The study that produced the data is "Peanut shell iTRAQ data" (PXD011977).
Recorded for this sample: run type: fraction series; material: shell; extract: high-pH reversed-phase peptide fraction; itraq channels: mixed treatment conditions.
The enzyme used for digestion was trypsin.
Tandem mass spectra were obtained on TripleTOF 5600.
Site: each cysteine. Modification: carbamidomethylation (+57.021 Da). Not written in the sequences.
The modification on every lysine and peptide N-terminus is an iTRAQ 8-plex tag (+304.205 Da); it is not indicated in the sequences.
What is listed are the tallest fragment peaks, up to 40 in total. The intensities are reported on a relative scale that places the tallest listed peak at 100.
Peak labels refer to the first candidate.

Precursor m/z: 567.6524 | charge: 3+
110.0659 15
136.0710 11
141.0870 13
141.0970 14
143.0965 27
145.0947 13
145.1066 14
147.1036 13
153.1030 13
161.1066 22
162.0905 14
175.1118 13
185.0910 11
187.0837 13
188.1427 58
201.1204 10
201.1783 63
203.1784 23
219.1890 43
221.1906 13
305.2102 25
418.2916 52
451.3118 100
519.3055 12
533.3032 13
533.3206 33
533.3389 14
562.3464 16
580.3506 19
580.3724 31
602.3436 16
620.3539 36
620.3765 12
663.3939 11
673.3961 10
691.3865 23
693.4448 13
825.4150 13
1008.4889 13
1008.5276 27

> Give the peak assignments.
ion	m/z
y1 +K	451.3118
y2 +E	580.3506
y3 +L	693.4448
b1 +L	418.2916
b2 +N(+0.98)	533.3206
b3 +S	620.3539
b4 +A	691.3865
b7 +TTD	1008.5276
y2-H2O	562.3464
b3-H2O	602.3436
a4	663.3939
intact tag	305.2102

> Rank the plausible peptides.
{"LN(+0.98)SATTDLEK": 0.99}

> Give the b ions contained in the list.
b1, b2, b3, b4 and b7.

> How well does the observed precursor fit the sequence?
Compared with the calculated m/z (567.6557), the error amounts to -5.9 ppm.

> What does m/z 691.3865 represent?
Identity of m/z 691.3865: b4 - the first 4 residues (LNSA), charge 1+.

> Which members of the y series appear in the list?
y1, y2 and y3.